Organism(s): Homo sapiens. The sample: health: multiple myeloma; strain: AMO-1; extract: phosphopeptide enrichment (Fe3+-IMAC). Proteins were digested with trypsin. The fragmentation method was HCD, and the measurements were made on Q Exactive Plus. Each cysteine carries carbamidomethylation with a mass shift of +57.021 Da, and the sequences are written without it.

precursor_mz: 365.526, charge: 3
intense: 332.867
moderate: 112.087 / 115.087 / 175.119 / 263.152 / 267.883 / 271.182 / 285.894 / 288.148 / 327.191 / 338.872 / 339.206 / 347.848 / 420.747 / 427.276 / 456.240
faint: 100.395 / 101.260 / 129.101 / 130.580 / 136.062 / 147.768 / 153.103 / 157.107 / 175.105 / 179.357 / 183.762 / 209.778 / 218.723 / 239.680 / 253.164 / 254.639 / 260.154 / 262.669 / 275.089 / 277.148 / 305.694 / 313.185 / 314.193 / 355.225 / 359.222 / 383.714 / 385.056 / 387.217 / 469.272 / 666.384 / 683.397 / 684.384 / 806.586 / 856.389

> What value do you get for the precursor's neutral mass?
1093.556 Da; that is (m/z − 1.00728) times 3.

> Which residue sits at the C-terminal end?
R, arginine.

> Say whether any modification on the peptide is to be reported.
Yes. Reportable: phosphorylation on S4.

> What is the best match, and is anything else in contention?
  RMVS(ph)PLRR	confident

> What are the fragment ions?
112.09 [imm. R-NH3]; 157.11 [y1-H2O]; 175.12 [y1]; 260.15 [a2]; 262.67 [y4-NH3^2]; 271.18 [y4^2]; 277.15 [b5-H3PO4^2]; 288.15 [b2]; 305.69 [y5-H3PO4^2]; 314.19 [y2-NH3]; 332.87 [parent-H3PO4^3]; 355.23 [y6-H3PO4^2]; 359.22 [a3]; 387.22 [b3]; 420.75 [y7-H3PO4^2]; 427.28 [y3-NH3]; 456.24 [b4-H3PO4]; 666.38 [b6-H3PO4]

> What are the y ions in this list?
y1 and y4.